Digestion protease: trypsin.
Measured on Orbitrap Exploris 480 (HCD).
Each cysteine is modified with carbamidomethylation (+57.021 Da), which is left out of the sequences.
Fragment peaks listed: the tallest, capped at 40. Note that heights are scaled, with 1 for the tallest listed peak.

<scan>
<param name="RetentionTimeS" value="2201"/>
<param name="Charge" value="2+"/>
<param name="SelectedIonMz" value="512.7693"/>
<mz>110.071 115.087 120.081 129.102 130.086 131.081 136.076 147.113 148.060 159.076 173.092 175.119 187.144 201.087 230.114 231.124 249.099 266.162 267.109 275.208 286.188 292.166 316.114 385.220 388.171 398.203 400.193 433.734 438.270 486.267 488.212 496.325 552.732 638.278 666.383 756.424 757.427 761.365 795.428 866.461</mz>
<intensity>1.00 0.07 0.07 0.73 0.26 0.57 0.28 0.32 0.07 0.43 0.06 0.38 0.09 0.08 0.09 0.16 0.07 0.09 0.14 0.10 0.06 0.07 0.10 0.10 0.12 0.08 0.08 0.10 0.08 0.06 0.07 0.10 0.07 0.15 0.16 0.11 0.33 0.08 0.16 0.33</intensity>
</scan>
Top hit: SAAEDLYKK [99%]
Monoisotopic mass: 1023.5237 Da | Error: +0.4 ppm | Cleavages seen: 6 of 8 | Observed mass: 1023.524 Da | Order taken from the database: S1-A2, D5-L6
Identified fragments:
129.102  y1-H2O
130.086  y1-NH3
131.081  a2
136.076  imm. Y
147.113  y1
159.076  b2
230.114  b3
275.208  y2
316.114  AED internal
433.734  y7++
438.270  y3
666.383  y5
795.428  y6
866.461  y7